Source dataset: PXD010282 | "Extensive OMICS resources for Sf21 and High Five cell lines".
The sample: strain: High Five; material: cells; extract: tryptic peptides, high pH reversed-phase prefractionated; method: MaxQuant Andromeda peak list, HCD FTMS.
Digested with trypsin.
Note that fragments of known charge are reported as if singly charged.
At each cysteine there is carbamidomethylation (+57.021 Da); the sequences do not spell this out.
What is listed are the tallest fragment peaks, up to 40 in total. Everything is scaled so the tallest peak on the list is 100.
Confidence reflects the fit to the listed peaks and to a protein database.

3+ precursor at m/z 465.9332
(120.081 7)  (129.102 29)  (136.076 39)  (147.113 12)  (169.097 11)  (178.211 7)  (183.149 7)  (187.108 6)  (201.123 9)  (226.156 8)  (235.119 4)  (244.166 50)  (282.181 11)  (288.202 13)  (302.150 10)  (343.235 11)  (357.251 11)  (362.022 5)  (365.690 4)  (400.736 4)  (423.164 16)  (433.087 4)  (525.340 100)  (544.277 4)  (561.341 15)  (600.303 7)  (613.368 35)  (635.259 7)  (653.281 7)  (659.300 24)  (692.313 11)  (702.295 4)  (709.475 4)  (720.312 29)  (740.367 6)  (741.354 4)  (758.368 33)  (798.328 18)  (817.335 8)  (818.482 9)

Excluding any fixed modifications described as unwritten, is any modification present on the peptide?
No reportable modification.

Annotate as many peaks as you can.
147.113 (y1), 244.166 (y2), 357.251 (y3), 525.340 (y5), 544.277 (b5), 659.300 (b6), 758.368 (b7), 129.102 (y1-H2O), 226.156 (y2-H2O), 169.097 (int. PA), 282.181 (int. LPA)

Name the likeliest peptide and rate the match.
ASKQEDVLPALPK (confident)